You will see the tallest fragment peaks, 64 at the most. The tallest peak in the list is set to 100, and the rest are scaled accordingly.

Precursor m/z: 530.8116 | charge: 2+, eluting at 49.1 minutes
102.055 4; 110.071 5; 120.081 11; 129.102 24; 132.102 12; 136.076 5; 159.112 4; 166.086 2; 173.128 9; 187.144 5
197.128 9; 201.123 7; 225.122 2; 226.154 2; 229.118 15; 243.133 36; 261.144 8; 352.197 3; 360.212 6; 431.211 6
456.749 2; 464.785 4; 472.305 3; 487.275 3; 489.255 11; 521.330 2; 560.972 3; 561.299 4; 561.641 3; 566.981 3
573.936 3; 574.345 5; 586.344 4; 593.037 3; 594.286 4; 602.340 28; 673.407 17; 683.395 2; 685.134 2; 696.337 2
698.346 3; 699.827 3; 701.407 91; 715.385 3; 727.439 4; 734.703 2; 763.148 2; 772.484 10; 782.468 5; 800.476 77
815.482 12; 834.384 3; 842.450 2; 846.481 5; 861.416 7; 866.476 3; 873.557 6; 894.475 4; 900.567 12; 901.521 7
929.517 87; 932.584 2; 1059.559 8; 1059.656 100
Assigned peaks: 102.055 (E immonium), 110.071 (H immonium), 132.102 (y1), 187.144 (a2), 197.128 (b2-H2O), 201.123 (internal-VE-CO), 229.118 (internal-VE), 243.133 (y2-H2O), 261.144 (y2), 352.197 (b3), 360.212 (y3), 487.275 (internal-HHLV), 489.255 (b4), 574.345 (a5), 602.340 (b5), 683.395 (b6-H2O), 701.407 (b6), 772.484 (a7), 782.468 (b7-H2O), 800.476 (b7), 846.481 (y7), 901.521 (a8), 929.517 (b8)
Leading candidate: TLHHLVVEI (confident)
Molecular formula: C49H81N13O13; Error: +0.9 ppm; Matched intensity: 59%; Cleavages seen: 7 of 8; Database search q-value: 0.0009; Source protein: 8-oxo-dGDP phosphatase NUDT18 (NUDT18, Q6ZVK8); Order not fixed by the main ion series: T1-L2

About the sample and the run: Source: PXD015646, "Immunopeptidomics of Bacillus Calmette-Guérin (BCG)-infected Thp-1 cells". The sample: organism: Homo sapiens infected with Mycobacterium bovis BCG; strain: THP-1; material: macrophage-like cells (PMA-differentiated); treatment: infection with BCG-GFP; extract: HLA class I-bound peptides (W6/32 immunoprecipitation); fraction: pooled even HPLC fractions. Note that the peptides were measured with no protease digestion. The spectra were recorded on Orbitrap Fusion Lumos.